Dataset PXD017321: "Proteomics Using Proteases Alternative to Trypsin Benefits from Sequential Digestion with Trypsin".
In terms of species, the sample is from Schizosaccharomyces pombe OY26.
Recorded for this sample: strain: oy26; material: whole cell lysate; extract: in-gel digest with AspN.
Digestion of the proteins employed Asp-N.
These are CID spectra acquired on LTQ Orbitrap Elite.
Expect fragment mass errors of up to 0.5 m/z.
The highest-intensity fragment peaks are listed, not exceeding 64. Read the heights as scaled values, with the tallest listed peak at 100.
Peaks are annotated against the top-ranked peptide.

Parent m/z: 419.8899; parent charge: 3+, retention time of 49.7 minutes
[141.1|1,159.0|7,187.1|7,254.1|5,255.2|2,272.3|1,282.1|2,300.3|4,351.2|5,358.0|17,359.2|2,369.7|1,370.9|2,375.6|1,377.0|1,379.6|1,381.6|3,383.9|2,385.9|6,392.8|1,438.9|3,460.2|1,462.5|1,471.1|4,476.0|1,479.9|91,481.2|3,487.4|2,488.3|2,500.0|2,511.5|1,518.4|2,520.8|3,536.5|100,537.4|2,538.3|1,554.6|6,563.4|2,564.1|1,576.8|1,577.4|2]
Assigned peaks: y6^2+ 351.2, y8^2+ +EQ 479.9, y9^2+ +I 536.5, y9^3+ 358.0, b2 +DA 187.1, b3 +I 300.3, b7^2+ 385.9, b3-18 282.1, a2 159.0
First choice: DAIEQGRELRA
Confidence: 0.99
Competing matches: n/a
Molecular formula: C51H88N18O19
Explained intensity: 79%
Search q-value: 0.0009
Protein: Heat shock protein sti1 homolog (sti1, Q9USI5)
Precursor neutral mass: 1256.648 Da
Order not shown by the fragments: D1-A2, E4-Q5, G6-R7, E8-A11